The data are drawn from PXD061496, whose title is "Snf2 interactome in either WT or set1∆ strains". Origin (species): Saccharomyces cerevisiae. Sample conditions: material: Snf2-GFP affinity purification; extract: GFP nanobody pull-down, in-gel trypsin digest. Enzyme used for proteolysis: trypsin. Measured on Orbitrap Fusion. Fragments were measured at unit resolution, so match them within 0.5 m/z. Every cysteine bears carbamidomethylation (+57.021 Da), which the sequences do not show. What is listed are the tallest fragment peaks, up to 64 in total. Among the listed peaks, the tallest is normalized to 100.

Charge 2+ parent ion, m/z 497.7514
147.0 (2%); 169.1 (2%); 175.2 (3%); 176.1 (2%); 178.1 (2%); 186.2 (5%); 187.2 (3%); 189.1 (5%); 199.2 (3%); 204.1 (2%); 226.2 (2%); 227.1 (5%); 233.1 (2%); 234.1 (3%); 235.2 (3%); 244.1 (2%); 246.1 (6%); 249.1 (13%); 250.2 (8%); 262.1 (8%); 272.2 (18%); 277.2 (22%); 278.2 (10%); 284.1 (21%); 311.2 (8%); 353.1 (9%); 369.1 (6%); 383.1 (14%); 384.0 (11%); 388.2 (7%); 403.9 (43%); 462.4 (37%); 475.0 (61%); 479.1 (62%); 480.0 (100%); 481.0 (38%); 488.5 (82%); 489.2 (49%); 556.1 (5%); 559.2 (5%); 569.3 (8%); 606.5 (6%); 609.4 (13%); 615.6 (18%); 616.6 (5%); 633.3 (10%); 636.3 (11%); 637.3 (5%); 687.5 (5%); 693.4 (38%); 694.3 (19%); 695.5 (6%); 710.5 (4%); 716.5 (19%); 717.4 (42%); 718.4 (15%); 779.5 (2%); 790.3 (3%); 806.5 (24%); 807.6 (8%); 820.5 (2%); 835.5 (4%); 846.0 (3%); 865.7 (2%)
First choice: STLGEFNAR (prob. 95%)
Mods: none; Bond coverage: 5 of 8; From protein: Midasin (MDN1, Q12019); Species: Saccharomyces cerevisiae; Neutral mass: 993.488 Da; Order not fixed by the main ion series: S1-T2, E5-N7
What each peak is: 175.2 is y1 | 189.1 is b2 | 246.1 is y2 | 284.1 is b3-H2O | 403.9 is y7^2+ | 636.3 is y5 | 637.3 is y5 M+1 | 693.4 is y6 | 694.3 is y6 M+1 | 806.5 is y7 | 807.6 is y7 M+1 | 820.5 is b8